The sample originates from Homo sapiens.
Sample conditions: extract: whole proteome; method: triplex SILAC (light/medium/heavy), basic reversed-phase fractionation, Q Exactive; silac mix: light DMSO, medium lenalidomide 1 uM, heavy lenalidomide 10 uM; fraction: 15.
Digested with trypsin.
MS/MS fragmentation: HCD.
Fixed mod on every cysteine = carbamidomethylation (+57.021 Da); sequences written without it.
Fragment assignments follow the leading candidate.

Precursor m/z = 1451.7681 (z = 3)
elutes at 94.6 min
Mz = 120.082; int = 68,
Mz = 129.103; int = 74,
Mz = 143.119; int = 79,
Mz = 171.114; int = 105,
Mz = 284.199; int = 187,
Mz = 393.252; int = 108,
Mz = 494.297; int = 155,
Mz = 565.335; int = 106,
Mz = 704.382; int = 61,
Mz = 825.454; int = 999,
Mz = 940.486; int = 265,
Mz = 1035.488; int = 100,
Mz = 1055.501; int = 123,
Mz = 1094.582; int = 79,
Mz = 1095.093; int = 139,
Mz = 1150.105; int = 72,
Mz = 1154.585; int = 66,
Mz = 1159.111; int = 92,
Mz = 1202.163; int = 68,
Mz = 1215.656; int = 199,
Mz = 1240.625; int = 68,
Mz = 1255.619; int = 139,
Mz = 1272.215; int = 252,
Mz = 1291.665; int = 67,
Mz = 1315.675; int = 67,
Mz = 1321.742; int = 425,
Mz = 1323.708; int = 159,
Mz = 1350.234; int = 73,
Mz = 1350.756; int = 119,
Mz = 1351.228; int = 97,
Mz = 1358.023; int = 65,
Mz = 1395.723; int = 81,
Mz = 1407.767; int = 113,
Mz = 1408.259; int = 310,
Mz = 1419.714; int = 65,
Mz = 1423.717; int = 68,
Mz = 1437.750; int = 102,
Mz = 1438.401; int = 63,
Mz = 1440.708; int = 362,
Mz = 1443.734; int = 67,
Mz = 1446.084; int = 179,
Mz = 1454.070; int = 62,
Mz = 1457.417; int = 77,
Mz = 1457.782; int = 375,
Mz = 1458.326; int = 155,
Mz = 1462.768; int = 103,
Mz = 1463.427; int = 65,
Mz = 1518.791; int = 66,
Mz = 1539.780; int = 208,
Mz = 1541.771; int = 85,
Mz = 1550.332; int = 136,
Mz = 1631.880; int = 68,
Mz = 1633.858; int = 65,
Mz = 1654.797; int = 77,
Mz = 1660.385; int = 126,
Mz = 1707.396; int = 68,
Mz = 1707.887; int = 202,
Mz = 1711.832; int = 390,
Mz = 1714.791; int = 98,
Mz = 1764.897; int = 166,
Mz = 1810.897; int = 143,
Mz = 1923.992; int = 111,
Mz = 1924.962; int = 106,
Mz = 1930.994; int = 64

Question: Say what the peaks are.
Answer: 393.25 = y3 +FVK; 494.30 = y4 +T; 565.34 = y5 +A; 825.45 = y7 +PY; 940.49 = y8 +D; 1055.50 = y9 +D; 1154.59 = y10 +V; 1255.62 = y11 +T; 1440.71 = y13 +GQ; 1539.78 = y14 +V; 1654.80 = y15 +D; 1711.83 = y16 +G; 1810.90 = y17 +V; 1923.99 = y18 +L; 1240.63 = y23++; 171.11 = b2 +AV; 284.20 = b3 +L; 704.38 = b6 +FCL; 1035.49 = b9 +SED; 1291.67 = b11 +KK; 1518.79 = b13 +NI; 1631.88 = b14 +I; 1094.58 = b19++; 1159.11 = b20++ +E; 1215.66 = b21++ +I; 1272.22 = b22++ +L; 1321.74 = b23++ +V; 1350.23 = b24++ +G; 1407.77 = b25++ +D; 1707.40 = b31++; 1764.90 = b32++ +D; 129.10 = y1-H2O; 1150.11 = b20-H2O++; 143.12 = a2; 1446.08 = prec-NH3+++; 120.08 = imm F; 1095.09 = b19++ M+1; 1408.26 = b25++ M+1; 1707.89 = b31++ M+1

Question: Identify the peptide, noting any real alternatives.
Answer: AVLFCLSEDKKNIILEEGKEILVGDVGQTVDDPYATFVK [confident, 99%]

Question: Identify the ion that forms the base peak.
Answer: The ion y7 gives the peak at m/z 825.454; it corresponds to the last 7 residues (PYATFVK), charge 1+.